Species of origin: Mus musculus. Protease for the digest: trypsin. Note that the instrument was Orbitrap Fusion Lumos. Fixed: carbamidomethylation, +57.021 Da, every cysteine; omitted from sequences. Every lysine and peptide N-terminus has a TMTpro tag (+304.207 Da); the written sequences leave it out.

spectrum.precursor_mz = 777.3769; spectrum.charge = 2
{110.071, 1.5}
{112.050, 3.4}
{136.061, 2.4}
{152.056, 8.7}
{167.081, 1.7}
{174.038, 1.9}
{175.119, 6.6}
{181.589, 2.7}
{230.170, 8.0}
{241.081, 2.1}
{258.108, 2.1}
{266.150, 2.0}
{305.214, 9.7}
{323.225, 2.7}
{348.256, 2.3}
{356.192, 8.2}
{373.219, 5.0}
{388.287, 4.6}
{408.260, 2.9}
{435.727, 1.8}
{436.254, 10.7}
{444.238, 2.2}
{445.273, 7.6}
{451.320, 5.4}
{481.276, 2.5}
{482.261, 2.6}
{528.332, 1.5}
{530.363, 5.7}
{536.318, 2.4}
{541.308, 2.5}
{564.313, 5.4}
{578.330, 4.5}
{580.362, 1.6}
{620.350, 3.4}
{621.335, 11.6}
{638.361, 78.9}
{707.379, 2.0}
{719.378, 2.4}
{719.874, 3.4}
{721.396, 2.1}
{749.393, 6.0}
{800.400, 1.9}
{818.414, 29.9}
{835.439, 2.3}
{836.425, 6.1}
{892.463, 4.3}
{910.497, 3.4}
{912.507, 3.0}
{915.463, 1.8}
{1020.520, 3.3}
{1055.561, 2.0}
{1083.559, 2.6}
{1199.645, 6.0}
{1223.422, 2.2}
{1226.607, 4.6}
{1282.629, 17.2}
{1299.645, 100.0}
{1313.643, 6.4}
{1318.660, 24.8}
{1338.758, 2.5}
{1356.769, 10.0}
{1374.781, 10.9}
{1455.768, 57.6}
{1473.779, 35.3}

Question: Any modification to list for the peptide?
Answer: Yes, specifically phosphorylation on S5.

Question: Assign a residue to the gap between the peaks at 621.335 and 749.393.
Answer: Peak-to-peak difference 128.058; matches glutamine (Q), residue mass 128.059.

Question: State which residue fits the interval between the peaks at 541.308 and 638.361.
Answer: It works out to 97.053, which fits proline (P) (residue mass 97.053).

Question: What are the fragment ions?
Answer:
638.361 → y(6)
818.414 → b(5)-H3PO4
621.335 → b(3)
436.254 → b(1)
305.214 → whole tag
356.192 → y(3)-NH3
175.119 → y(1)
749.393 → b(4)
564.313 → b(2)
373.219 → y(3)
892.463 → y(9)-H3PO4
620.350 → y(6)-H2O
1020.520 → y(10)-H3PO4
408.260 → a(1)
1083.559 → b(8)-H3PO4
541.308 → y(5)
536.318 → a(2)
835.439 → y(8)-H3PO4
721.396 → a(4)
707.379 → y(7)-H3PO4
266.150 → int PPA
915.463 → b(6)-H3PO4

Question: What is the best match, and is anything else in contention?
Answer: MQGQS[Phospho]PPAPTR [0.99]

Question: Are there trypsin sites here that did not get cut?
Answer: No.

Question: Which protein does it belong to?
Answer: Cytoskeleton-associated protein 5 (Ckap5, A2AGT5), residues 812 to 822.

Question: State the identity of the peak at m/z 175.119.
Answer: At m/z 175.119 the ion is y(1), which denotes the last residue (R), charge 1+.